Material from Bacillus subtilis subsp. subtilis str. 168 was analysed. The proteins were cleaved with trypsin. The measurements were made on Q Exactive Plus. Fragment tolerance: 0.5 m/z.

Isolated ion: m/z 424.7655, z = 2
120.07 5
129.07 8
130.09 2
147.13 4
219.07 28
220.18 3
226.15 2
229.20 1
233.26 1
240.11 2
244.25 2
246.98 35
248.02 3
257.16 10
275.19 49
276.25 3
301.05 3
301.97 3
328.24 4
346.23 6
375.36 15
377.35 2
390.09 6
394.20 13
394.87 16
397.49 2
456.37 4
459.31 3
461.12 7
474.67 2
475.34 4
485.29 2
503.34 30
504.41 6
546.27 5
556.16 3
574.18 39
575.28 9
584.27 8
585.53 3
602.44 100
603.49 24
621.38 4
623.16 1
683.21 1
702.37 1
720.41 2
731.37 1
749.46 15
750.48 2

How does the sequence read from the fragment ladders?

Charge 2+ and m/z 424.7655 put the neutral mass of the precursor at 847.516 Da.

Starting from water plus a proton (19.018), the y series reads from the C-terminus:
y1 147.13: +128.11 = K/Q
y2 275.19: +128.06 = K/Q
y4 503.34: +228.15 = a gap, perhaps D + L/I, or E + V, or M + P, or N + N
y5 602.44: +99.10 = V
y6 749.46: +147.02 = F
Step from the last y ion to MH+: 99.06 = V

With a proton (1.007) as the starting point, the b ladder from the N-terminus reads:
b2 246.98: +245.97 = a gap, perhaps D + M, or F + V, or M(+15.99) + V
b3 346.23: +99.25 = V
b4 459.31: +113.08 = L/I
b5 574.18: +114.87 = D
MH+ - H2O - last b ion: 256.33 = perhaps K/Q + K/Q

Calculated mass 847.517 Da; matched peptide VFVLDKK. The masses do not tell L from I or K from Q, so that choice is not read from the ladders.

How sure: firm
Annotated peaks: 120.07 immonium F, 129.07 y1-H2O, 147.13 y1, 219.07 a2, 246.98 b2, 257.16 y2-H2O, 275.19 y2, 328.24 b3-H2O, 346.23 b3, 375.36 y6^2, 459.31 b4, 485.29 y4-H2O, 503.34 y4, 504.41 y4 M+1, 574.18 b5, 575.28 b5 M+1, 602.44 y5, 603.49 y5 M+1, 749.46 y6, 750.48 y6 M+1